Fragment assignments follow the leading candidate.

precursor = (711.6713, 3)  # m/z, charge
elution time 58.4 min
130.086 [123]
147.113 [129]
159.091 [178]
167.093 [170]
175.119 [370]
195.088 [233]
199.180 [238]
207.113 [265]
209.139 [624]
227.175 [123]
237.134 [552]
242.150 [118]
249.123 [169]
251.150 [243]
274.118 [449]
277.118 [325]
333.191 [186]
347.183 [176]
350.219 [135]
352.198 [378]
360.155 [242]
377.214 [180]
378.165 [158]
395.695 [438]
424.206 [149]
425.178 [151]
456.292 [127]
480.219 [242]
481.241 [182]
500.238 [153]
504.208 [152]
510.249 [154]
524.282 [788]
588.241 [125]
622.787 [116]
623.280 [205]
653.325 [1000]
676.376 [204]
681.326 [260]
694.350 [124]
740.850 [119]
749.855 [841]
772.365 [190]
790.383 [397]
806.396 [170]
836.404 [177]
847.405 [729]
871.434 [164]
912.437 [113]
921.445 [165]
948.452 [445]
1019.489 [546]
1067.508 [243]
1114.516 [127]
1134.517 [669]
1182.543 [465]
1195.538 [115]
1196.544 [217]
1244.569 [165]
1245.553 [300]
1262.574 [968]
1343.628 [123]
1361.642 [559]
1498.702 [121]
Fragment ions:
m/z 175.12: y1 +R
m/z 377.21: y3 +TT
m/z 524.28: y4 +F
m/z 653.33: y5 +E
m/z 790.38: y6 +H
m/z 395.70: y6++
m/z 847.41: y7 +G
m/z 424.21: y7++
m/z 948.45: y8 +T
m/z 1019.49: y9 +A
m/z 510.25: y9++
m/z 1134.52: y10 +D
m/z 1262.57: y11 +Q
m/z 1361.64: y12 +V
m/z 681.33: y12++
m/z 1498.70: y13 +H
m/z 749.86: y13++
m/z 806.40: y14++ +I
m/z 921.45: y16++ +ET
m/z 772.37: b7
m/z 871.43: b8 +V
m/z 1114.52: b10 +QD
m/z 1343.63: b13 +ATG
m/z 740.85: b14++ +H
m/z 1244.57: y11-H2O
m/z 1245.55: y11-NH3
m/z 622.79: y11-H2O++
m/z 623.28: y11-NH3++
m/z 912.44: y16-H2O++
m/z 274.12: b3-H2O
m/z 504.21: b5-H2O
m/z 167.09: int GH-CO
m/z 195.09: int GH
m/z 209.14: int HV-CO
m/z 237.13: int HV
m/z 249.12: int FT
m/z 251.15: int IH
m/z 277.12: int FE
m/z 350.22: int IHV
m/z 352.20: int TIH
m/z 360.16: int FET-H2O
m/z 378.17: int FET
m/z 425.18: int TGHE
m/z 480.22: int HVQD
m/z 481.24: int ETIH
Ranked matches:
1. GSFETIHVQDATGHEFTTR (confident, 99%)
Modifications: none | Calculated monoisotopic mass: 2131.9923 Da | Precursor error: -0.1 ppm | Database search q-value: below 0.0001 | Protein's organism: Cajanus cajan

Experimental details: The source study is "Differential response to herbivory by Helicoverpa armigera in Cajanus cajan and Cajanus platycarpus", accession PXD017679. Biological source: Cajanus cajan. Conditions of this sample: material: leaf. The peptides result from digestion with trypsin. The mass spectrometer used for acquisition was Q Exactive HF.